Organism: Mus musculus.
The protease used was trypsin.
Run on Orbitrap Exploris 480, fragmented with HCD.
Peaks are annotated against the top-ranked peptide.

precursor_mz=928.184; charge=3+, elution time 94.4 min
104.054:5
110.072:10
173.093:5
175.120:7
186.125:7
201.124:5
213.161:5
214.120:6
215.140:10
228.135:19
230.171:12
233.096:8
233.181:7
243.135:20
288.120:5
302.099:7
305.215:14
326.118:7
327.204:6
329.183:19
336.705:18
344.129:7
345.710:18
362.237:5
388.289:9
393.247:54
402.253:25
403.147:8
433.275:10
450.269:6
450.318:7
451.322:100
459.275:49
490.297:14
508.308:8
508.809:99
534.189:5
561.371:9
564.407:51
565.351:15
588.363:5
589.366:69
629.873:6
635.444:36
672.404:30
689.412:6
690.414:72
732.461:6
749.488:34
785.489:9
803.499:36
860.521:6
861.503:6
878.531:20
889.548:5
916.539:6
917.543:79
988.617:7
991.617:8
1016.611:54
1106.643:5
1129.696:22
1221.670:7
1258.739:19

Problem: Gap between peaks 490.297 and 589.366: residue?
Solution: Gap of 99.069 observed, consistent with residue mass 99.068 for valine (V).

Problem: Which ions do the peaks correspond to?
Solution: 451.322 y1, 564.407 y2, 635.444 y3, 749.488 y4, 878.531 y5, 991.617 y6, 1106.643 y7, 1221.670 y8, 362.237 b1, 433.275 b2, 490.297 b3, 589.366 b4, 690.414 b5, 803.499 b6, 917.543 b7, 1016.611 b8, 1129.696 b9, 1258.739 b10, 732.461 y4-NH3, 860.521 y5-H2O, 861.503 y5-NH3, 672.404 b5-H2O, 785.489 b6-H2O, 561.371 a4, 889.548 a7, 988.617 a8, 173.093 internal TA, 186.125 internal NV-CO, 201.124 internal VT, 213.161 internal VL, 214.120 internal NV, 215.140 internal TL, 228.135 internal LN, 233.096 internal MT, 243.135 internal LE, 288.120 internal TAD, 302.099 internal ADD, 327.204 internal LNV, 329.183 internal TLN, 403.147 internal TADD, 104.054 imm. M, 305.215 intact tag

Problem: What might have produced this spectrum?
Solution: [TMTpro]-GAGVTLNVLEMTADDLENALK[TMTpro]
Chance of being right: 99%
Alternative assignments: n/a

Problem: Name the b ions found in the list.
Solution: b1, b2, b3, b4, b5, b6, b7, b8, b9 and b10.

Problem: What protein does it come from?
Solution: UDP-glucuronosyltransferase 1A7 (Ugt1a7, Q6ZQM8), residues 406 to 426; the same sequence is also encoded elsewhere (other genes: 10).